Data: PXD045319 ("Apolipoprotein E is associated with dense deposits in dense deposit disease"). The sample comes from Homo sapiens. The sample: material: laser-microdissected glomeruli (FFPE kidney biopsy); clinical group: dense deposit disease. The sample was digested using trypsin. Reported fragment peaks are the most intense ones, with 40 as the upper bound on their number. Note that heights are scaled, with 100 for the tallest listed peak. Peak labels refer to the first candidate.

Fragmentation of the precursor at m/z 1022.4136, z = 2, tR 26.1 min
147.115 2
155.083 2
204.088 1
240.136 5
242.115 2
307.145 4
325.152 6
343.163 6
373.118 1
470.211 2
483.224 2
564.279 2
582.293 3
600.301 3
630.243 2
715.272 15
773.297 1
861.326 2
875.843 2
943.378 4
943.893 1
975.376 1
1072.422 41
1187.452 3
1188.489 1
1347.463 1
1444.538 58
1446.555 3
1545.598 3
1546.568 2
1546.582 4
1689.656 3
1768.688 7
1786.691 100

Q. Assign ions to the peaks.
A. 1786.69 [y16], 1444.54 [y12], 1072.42 [y9], 1768.69 [y16-18], 343.16 [internal-PGST], 240.14 [b3-18], 307.15 [y2], 943.38 [y17(2+)], 1187.45 [y10], 1545.60 [y13], 582.29 [b7-18], 600.30 [b7], 1689.66 [y15], 470.21 [y3], 155.08 [internal-PG], 630.24 [y4], 242.12 [internal-PGS], 861.33 [y7], 147.12 [y1], 373.12 [internal-PC(cam)D], 1347.46 [y11], 773.30 [y13(2+)], 975.38 [y8]

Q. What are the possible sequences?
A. GTVPGSTPC(cam)DPNSGSC(cam)YC(cam)K
P(correct): 0.99

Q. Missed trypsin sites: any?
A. Missed sites: 0.